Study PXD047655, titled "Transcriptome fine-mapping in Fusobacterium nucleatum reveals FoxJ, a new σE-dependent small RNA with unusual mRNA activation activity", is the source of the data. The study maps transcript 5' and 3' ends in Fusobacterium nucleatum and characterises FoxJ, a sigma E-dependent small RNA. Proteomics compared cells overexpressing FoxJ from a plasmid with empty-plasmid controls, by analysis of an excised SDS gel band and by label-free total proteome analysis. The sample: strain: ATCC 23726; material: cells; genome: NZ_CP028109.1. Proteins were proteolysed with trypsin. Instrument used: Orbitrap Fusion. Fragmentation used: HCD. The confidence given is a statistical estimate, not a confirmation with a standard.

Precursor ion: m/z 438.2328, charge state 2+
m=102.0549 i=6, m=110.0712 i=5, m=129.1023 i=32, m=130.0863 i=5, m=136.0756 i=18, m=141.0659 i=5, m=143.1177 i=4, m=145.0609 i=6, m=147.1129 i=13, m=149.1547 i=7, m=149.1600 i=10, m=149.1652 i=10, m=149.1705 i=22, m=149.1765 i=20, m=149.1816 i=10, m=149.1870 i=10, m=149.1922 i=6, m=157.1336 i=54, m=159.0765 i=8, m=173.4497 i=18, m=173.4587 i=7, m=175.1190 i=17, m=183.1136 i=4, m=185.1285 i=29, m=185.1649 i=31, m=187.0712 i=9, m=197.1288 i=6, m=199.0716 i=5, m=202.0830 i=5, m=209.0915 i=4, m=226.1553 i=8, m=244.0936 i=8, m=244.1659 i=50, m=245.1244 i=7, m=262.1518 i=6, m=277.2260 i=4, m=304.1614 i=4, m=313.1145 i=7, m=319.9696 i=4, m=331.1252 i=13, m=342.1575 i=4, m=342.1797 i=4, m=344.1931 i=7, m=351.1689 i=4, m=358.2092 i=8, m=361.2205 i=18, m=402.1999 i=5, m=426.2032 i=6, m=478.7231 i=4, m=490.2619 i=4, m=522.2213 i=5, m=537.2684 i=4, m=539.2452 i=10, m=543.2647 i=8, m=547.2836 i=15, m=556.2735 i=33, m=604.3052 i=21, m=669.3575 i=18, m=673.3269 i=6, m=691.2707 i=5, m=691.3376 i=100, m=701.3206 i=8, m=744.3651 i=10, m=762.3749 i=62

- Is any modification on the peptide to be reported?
  Negative.

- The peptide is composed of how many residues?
  9 residues long.

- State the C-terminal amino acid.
  That is arginine (R).

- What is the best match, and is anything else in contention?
  IASGGEVSR
Match confidence: 99%

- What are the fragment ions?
  102.0549  Imm-E
141.0659  internal-AS-H2O
145.0609  internal-SG
157.1336  a2
159.0765  internal-AS
175.1190  y1
185.1285  b2
187.0712  internal-GE
202.0830  internal-SGG
244.0936  internal-GGE
244.1659  a3
245.1244  y2-NH3
262.1518  y2
331.1252  internal-SGGE
344.1931  y3-NH3
361.2205  y3
490.2619  y4
547.2836  y5
604.3052  y6
673.3269  y7-H2O
691.3376  y7
744.3651  y8-H2O
762.3749  y8

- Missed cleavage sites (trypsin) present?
  Missed sites: 0.

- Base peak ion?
  The m/z 691.3376 peak is y7, meaning the last 7 residues (SGGEVSR), charge 1+.

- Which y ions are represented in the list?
  y1, y2, y3, y4, y5, y6, y7 and y8.